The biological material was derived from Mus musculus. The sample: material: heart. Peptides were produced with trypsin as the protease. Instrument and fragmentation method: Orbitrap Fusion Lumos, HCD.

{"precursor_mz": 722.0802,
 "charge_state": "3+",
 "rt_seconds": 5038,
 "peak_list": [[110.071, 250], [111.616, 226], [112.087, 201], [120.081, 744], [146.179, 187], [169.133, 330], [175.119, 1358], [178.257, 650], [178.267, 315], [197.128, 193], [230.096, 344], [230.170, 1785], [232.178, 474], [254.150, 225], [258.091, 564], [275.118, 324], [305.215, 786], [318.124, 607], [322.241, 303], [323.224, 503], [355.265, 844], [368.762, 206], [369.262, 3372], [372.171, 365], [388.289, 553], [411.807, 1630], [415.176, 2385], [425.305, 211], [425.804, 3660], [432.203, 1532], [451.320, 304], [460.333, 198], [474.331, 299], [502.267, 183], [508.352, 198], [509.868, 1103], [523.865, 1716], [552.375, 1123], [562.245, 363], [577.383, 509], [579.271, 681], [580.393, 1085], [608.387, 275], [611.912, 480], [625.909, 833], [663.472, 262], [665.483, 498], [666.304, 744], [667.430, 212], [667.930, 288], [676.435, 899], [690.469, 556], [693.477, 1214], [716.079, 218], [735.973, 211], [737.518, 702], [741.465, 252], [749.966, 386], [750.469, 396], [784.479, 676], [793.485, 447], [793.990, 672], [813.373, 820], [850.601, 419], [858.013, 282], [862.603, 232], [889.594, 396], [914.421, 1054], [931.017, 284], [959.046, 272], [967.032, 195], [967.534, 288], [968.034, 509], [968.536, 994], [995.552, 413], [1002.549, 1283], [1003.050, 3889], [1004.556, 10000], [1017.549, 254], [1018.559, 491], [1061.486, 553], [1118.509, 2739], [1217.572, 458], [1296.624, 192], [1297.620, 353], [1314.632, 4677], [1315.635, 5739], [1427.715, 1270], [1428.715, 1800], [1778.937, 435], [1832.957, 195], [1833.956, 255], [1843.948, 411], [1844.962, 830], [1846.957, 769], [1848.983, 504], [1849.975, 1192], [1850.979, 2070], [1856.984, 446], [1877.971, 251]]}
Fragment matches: imm. R-NH3 112.087 | imm. F 120.081 | internal-PV-CO 169.133 | y(1) 175.119 | internal-PV 197.128 | internal-PC[+57.0215]-CO 230.096 | internal-PVG 254.150 | internal-PC[+57.0215] 258.091 | intact tag 305.215 | y(2)-NH3 318.124 | b(1)(2+) 369.262 | y(3)-NH3 415.176 | b(2)(2+) 425.804 | y(3) 432.203 | b(3)(2+) 474.331 | internal-PVGFT 502.267 | b(4)(2+) 523.865 | b(5)(2+) 552.375 | y(4)-NH3 562.245 | y(4) 579.271 | b(6)(2+) 625.909 | y(5) 666.304 | b(7)-H2O(2+) 667.430 | b(7)-H2O(2+) M+1 667.930 | b(7)(2+) 676.435 | precursor-H2O(3+) 716.079 | b(1) 737.518 | b(8)(2+) 749.966 | b(8)(2+) M+1 750.469 | b(9)-H2O(2+) 784.479 | b(9)(2+) 793.485 | b(9)(2+) M+1 793.990 | y(6) 813.373 | b(2) 850.601 | b(10)-H2O(2+) 858.013 | y(7) 914.421 | b(12)(2+) 995.552 | y(8) 1061.486 | y(9) 1118.509 | y(10) 1217.572 | y(11)-H2O 1296.624 | y(11) 1314.632 | y(11) M+1 1315.635 | y(12) 1427.715 | y(12) M+1 1428.715
Candidates, best first:
  [+304.2071]-K[+304.2071]LPVGFTFSFPC[+57.0215]R, probability 0.99
Formula: C90[13C]14H160N20[15N]4O23S
Monoisotopic mass: 2163.2160 Da
Mass error: +1.3 ppm
Share of listed intensity explained: 53%
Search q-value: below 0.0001
Protein match: Hexokinase-1 (Hk1, P17710)
Position in protein: 203-215
Protein's organism: Mus musculus
Observed mass: 2163.219 Da